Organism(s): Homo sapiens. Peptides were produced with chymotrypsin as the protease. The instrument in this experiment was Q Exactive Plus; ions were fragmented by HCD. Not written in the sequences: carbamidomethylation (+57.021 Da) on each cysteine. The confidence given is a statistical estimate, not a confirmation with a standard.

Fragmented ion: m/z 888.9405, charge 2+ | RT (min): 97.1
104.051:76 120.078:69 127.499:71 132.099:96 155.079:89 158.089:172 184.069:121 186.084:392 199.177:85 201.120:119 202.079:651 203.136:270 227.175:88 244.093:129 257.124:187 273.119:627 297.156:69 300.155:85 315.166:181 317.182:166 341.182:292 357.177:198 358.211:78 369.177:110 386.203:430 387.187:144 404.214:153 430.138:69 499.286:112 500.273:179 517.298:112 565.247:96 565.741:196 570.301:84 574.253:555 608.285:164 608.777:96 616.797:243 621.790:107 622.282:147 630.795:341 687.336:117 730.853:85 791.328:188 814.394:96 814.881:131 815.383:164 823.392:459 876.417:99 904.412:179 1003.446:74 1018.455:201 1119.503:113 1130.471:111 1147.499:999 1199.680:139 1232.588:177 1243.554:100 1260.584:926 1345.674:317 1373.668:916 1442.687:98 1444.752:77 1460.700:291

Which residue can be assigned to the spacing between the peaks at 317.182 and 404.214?
The observed gap, 87.032, agrees with the residue mass of serine (S), 87.032.

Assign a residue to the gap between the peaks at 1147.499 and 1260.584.
The peaks are 113.085 apart, matching leucine or isoleucine (L/I) with residue mass 113.084.

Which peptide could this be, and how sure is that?
GSGMNMGRINEILSNAL - 0.99

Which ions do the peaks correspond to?
- 104.051: M immonium
- 227.175: int IL
- 244.093: int NE
- 273.119: int SNA
- 297.156: int LSN-H2O
- 300.155: y_3-NH3
- 315.166: int LSN
- 317.182: y_3
- 357.177: int INE
- 386.203: y_4-H2O
- 387.187: y_4-NH3
- 404.214: y_4
- 430.138: b_5-NH3
- 499.286: y_5-H2O
- 500.273: y_5-NH3
- 517.298: y_5
- 565.247: b_11-H2O++
- 565.741: b_11-NH3++
- 574.253: b_11++
- 621.790: b_12-H2O++
- 622.282: b_12-NH3++
- 630.795: b_12++
- 687.336: b_13++
- 730.853: b_14++
- 791.328: b_8
- 814.394: b_16-H2O++
- 814.881: b_16-NH3++
- 815.383: b_16-NH3++ isotope
- 823.392: b_16++
- 876.417: a_9
- 904.412: b_9
- 1018.455: b_10
- 1119.503: a_11
- 1130.471: b_11-NH3
- 1147.499: b_11
- 1199.680: y_11
- 1232.588: a_12
- 1243.554: b_12-NH3
- 1260.584: b_12
- 1345.674: a_13
- 1373.668: b_13
- 1442.687: b_14-H2O
- 1444.752: y_13
- 1460.700: b_14

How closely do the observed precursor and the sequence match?
Theory gives m/z 888.9402; the error is then +0.3 ppm.

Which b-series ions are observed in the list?
b8, b9, b10, b11, b12, b13, b14 and b16.